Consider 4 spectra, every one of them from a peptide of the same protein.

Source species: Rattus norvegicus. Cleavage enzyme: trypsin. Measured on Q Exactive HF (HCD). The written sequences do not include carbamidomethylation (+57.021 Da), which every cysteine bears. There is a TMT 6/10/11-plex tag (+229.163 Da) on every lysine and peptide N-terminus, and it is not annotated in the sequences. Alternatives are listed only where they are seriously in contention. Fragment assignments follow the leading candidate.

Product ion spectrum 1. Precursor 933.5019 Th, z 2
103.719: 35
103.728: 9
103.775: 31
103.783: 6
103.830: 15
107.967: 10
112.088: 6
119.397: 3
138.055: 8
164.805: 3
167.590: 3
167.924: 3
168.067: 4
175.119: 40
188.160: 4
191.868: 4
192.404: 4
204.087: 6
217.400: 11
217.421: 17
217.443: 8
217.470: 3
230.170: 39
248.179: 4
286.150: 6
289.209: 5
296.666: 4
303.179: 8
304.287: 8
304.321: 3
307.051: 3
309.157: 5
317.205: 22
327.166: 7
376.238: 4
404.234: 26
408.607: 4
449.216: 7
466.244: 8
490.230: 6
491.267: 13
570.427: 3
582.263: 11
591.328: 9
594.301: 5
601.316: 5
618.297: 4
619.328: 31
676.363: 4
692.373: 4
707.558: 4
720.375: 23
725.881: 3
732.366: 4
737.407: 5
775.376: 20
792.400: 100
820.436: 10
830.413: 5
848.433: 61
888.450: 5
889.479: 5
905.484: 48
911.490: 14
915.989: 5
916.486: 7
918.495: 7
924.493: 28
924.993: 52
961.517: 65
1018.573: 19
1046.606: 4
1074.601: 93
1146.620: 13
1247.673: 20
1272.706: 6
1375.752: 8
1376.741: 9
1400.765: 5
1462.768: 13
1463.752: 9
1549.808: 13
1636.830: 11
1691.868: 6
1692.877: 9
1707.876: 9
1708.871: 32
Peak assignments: 175.12 -> y(1) | 303.18 -> y(2) | 466.24 -> y(3) | 594.30 -> y(4) | 792.40 -> y(6) | 905.48 -> y(7) | 1018.57 -> y(8) | 1146.62 -> y(9) | 1247.67 -> y(10) | 1375.75 -> y(11) | 1462.77 -> y(12) | 1549.81 -> y(13) | 317.21 -> b(1) | 404.23 -> b(2) | 491.27 -> b(3) | 619.33 -> b(4) | 720.38 -> b(5) | 848.43 -> b(6) | 961.52 -> b(7) | 1074.60 -> b(8) | 1272.71 -> b(10) | 1400.77 -> b(11) | 1691.87 -> b(13) | 286.15 -> y(2)-NH3 | 449.22 -> y(3)-NH3 | 775.38 -> y(6)-NH3 | 888.45 -> y(7)-NH3 | 601.32 -> b(4)-H2O | 830.41 -> b(6)-H2O | 289.21 -> a(1) | 376.24 -> a(2) | 591.33 -> a(4) | 820.44 -> a(6) | 1046.61 -> a(8) | 924.49 -> p-H2O++ | 924.99 -> p-NH3++ | 309.16 -> internal PTQ-H2O | 327.17 -> internal PTQ | 490.23 -> internal PTQY | 112.09 -> imm(R-NH3) | 230.17 -> tag ion | 1692.88 -> b(13) isotope
Candidate peptides:
1. SSSQTQILPTQYQR | confident, 99%

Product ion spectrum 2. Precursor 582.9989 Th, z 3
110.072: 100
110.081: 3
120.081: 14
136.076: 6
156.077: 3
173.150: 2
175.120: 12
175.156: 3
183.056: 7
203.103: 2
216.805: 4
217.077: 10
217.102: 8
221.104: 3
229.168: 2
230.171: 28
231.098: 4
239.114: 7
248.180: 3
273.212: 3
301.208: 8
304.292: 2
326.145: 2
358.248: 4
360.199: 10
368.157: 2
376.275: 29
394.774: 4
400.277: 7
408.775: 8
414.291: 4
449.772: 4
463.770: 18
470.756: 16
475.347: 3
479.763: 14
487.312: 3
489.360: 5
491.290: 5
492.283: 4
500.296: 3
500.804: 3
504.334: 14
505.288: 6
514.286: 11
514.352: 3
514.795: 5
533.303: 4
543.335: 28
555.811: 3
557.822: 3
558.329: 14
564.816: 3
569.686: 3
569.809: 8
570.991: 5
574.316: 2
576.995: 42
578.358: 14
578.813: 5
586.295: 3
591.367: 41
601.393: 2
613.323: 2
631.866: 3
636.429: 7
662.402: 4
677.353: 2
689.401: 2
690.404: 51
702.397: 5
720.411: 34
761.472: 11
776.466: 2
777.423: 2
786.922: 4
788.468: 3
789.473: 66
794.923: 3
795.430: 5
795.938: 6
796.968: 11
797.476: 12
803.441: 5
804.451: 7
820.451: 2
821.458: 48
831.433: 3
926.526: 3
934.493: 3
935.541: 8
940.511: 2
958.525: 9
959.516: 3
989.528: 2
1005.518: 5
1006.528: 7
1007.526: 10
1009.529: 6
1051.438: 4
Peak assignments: 376.28 -> y(1) | 504.33 -> y(2) | 591.37 -> y(3) | 720.41 -> y(4) | 821.46 -> y(5) | 958.53 -> y(6) | 479.76 -> y(6)++ | 301.21 -> b(1) | 414.29 -> b(2) | 543.34 -> b(3) | 690.40 -> b(4) | 789.47 -> b(5) | 926.53 -> b(6) | 463.77 -> b(6)++ | 578.81 -> b(8)++ | 487.31 -> y(2)-NH3 | 702.40 -> y(4)-H2O | 803.44 -> y(5)-H2O | 940.51 -> y(6)-H2O | 470.76 -> y(6)-H2O++ | 505.29 -> b(7)-H2O++ | 569.81 -> b(8)-H2O++ | 613.32 -> b(9)-H2O++ | 677.35 -> b(10)-H2O++ | 273.21 -> a(1) | 577.00 -> p-H2O+++ | 203.10 -> internal TE-CO | 221.10 -> internal HT-H2O | 231.10 -> internal TE | 239.11 -> internal HT | 368.16 -> internal HTE | 110.07 -> imm(H) | 120.08 -> imm(F) | 230.17 -> tag ion
Candidate peptides:
1. ALEFVHTESQK | confident, 99%

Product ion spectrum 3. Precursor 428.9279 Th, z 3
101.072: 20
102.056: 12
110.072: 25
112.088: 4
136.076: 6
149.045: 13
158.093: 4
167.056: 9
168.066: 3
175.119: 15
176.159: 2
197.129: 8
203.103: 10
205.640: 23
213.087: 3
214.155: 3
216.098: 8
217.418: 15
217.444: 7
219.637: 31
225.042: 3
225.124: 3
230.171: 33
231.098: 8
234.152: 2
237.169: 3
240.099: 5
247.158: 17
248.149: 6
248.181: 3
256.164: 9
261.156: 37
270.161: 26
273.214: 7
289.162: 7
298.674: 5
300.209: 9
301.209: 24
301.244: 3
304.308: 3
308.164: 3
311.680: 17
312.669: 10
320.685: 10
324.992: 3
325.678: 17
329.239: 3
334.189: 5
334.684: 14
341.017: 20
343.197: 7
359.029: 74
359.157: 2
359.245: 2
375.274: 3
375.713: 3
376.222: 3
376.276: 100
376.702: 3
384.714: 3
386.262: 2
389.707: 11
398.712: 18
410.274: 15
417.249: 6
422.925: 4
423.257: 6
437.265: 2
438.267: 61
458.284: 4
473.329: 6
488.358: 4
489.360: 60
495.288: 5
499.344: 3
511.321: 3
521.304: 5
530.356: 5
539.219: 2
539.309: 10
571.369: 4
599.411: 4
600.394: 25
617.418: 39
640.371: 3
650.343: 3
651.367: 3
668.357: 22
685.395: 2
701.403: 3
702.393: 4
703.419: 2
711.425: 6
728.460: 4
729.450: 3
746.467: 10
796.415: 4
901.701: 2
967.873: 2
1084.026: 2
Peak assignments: 376.28 -> y(1) | 489.36 -> y(2) | 617.42 -> y(3) | 746.47 -> y(4) | 301.21 -> b(1) | 438.27 -> b(2) | 219.64 -> b(2)++ | 539.31 -> b(3) | 270.16 -> b(3)++ | 668.36 -> b(4) | 334.68 -> b(4)++ | 796.42 -> b(5) | 398.71 -> b(5)++ | 599.41 -> y(3)-H2O | 600.39 -> y(3)-NH3 | 521.30 -> b(3)-H2O | 261.16 -> b(3)-H2O++ | 650.34 -> b(4)-H2O | 325.68 -> b(4)-H2O++ | 389.71 -> b(5)-H2O++ | 273.21 -> a(1) | 410.27 -> a(2) | 511.32 -> a(3) | 422.93 -> p-H2O+++ | 423.26 -> p-NH3+++ | 203.10 -> internal TE-CO | 213.09 -> internal TE-H2O | 231.10 -> internal TE | 359.16 -> internal TEQ | 101.07 -> imm(Q) | 102.06 -> imm(E) | 110.07 -> imm(H) | 230.17 -> tag ion
Candidate peptides:
1. AHTEQLK | confident, 99%

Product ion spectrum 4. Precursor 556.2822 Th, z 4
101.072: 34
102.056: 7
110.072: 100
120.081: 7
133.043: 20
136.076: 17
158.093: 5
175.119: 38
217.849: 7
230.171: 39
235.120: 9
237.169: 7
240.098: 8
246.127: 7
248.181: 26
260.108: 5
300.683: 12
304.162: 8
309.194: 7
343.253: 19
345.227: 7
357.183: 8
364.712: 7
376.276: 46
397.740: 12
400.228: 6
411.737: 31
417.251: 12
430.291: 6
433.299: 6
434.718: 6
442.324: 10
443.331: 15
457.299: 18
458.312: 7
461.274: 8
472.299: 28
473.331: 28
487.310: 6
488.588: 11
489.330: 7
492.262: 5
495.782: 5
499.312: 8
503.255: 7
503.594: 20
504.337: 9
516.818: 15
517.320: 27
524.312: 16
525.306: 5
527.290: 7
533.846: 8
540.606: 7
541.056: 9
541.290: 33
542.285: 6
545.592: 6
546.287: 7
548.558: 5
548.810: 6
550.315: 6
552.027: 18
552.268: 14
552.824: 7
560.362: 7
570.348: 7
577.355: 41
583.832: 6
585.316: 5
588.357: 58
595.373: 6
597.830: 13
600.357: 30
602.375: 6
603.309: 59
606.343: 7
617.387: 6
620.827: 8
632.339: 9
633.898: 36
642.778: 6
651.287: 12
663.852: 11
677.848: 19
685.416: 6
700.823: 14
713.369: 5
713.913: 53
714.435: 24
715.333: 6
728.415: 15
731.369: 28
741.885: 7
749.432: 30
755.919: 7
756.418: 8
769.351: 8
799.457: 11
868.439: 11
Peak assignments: 175.12 -> y(1) | 304.16 -> y(2) | 417.25 -> y(3) | 546.29 -> y(4) | 603.31 -> y(5) | 731.37 -> y(6) | 868.44 -> y(7) | 434.72 -> y(7)++ | 651.29 -> y(10)++ | 700.82 -> y(11)++ | 769.35 -> y(12)++ | 545.59 -> y(13)+++ | 430.29 -> b(2) | 517.32 -> b(3) | 588.36 -> b(4) | 685.42 -> b(5) | 411.74 -> b(6)++ | 461.27 -> b(7)++ | 541.29 -> b(8)++ | 597.83 -> b(9)++ | 677.85 -> b(10)++ | 540.61 -> b(12)+++ | 158.09 -> y(1)-NH3 | 713.37 -> y(6)-H2O | 357.18 -> y(6)-H2O++ | 642.78 -> y(10)-NH3++ | 499.31 -> b(3)-H2O | 570.35 -> b(4)-H2O | 489.33 -> a(3) | 560.36 -> a(4) | 552.03 -> p-NH3++++ | 101.07 -> imm(Q) | 102.06 -> imm(E) | 110.07 -> imm(H) | 133.04 -> imm(C(cam)) | 230.17 -> tag ion
Candidate peptides:
1. SLSAPHVCLCHQGELER | confident, 99%

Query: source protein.
Golgin B1 (Golgb1, G3V6A8).